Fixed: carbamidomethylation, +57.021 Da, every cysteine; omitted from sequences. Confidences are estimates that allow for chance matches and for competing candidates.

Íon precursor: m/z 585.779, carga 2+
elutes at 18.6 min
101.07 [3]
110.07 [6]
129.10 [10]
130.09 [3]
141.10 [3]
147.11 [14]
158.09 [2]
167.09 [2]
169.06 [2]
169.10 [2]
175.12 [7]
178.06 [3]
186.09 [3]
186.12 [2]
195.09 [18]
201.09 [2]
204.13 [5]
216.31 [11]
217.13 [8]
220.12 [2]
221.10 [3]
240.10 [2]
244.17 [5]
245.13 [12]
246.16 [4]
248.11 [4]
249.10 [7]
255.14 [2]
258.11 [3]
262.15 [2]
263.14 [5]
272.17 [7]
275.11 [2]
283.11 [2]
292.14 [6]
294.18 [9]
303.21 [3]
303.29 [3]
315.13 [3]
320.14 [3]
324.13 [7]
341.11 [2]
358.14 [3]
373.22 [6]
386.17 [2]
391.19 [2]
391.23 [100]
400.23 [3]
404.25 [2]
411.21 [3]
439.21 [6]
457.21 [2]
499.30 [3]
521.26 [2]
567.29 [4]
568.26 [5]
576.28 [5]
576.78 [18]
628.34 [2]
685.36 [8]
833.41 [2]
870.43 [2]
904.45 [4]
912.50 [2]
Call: QGDGQGEVQPR, firm, 99%
Mods: none; Molecular formula: C46H75N17O19; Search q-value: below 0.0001; From protein: Proline-rich transmembrane protein 3 (PRRT3, Q5FWE3); Location: 955-965; Neutral mass: 1169.543 Da; Residues the ladder does not order: Q1-G2, D3-G4
Fragment annotation: 576.78 (parent-H2O(2+)) | 685.36 (y6) | 175.12 (y1) | 272.17 (y2) | 186.09 (b2) | 499.30 (y4) | 101.07 (a1) | 400.23 (y3) | 358.14 (b4) | 255.14 (y2-NH3) | 169.06 (b2-NH3) | 341.11 (b4-NH3) | 628.34 (y5) | 158.09 (a2) | 283.11 (b3-H2O)

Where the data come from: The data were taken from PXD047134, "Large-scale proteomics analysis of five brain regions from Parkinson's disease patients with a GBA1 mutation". Sample origin: Homo sapiens. Recorded for this sample: material: brain tissue; clinical group: idiopathic Parkinson's disease. Protease: trypsin. For these measurements the instrument was Q Exactive HF and fragmentation was done by HCD.